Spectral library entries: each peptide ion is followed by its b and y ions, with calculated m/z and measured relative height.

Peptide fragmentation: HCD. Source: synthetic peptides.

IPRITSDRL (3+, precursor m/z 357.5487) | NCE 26
288.203, 200 [y2+]
430.751, 200 [y7++]
470.272, 100 [b8++]
479.277, 9999 [y8++]
490.262, 200 [y4+]
591.310, 100 [y5+]
704.394, 200 [y6+]

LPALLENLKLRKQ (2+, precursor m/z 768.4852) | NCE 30
147.076, 6601 [y1+]
211.144, 8300 [b2+]
275.171, 900 [y2+]
282.181, 9999 [b3+]
395.265, 3701 [b4+]
431.272, 1800 [y3+]
508.349, 800 [b5+]
514.814, 300 [y8++]
544.357, 1899 [y4+]
571.356, 1500 [y9++]
627.898, 1800 [y10++]
631.403, 600 [b11++]
663.417, 1800 [y11++]
672.452, 1800 [y5+]
695.451, 4299 [b12++]
711.943, 9501 [y12++]
785.536, 1000 [y6+]
899.578, 2300 [y7+]
992.614, 400 [b9+]
1028.621, 3501 [y8+]
1105.698, 500 [b10+]
1141.705, 2900 [y9+]
1261.799, 400 [b11+]
1325.826, 1600 [y11+]

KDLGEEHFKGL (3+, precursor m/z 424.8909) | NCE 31
132.102, 9037 [y1+]
189.123, 4037 [y2+]
244.129, 1731 [b2+]
301.176, 5000 [y5++]
317.218, 3845 [y3+]
365.698, 2115 [y6++]
405.193, 577 [b7++]
414.235, 961 [b4+]
458.730, 9422 [y8++]
464.287, 5384 [y4+]
515.272, 7117 [y9++]
542.775, 1539 [b9++]
543.277, 2307 [b5+]
571.285, 961 [b10++]
572.785, 9999 [y10++]
601.346, 3845 [y5+]
672.320, 1346 [b6+]
730.388, 1922 [y6+]
809.379, 577 [b7+]
859.431, 577 [y7+]
916.452, 6924 [y8+]
956.447, 1346 [b8+]

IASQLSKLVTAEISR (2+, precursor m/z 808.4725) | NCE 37
175.119, 1500 [y1+]
185.128, 3300 [b2+]
262.151, 500 [y2+]
272.160, 700 [b3+]
375.235, 1600 [y3+]
400.219, 2300 [b4+]
504.278, 600 [y4+]
508.809, 400 [y9++]
513.303, 600 [b5+]
552.325, 100 [y10++]
575.315, 1400 [y5+]
608.867, 400 [y11++]
672.896, 200 [y12++]
676.362, 4399 [y6+]
716.412, 1200 [y13++]
728.430, 400 [b7+]
751.930, 1400 [y14++]
775.431, 6098 [y7+]
841.514, 700 [b8+]
888.515, 8197 [y8+]
940.583, 300 [b9+]
1016.610, 4299 [y9+]
1103.642, 9999 [y10+]
1216.726, 3701 [y11+]
1344.785, 400 [y12+]
1431.817, 700 [y13+]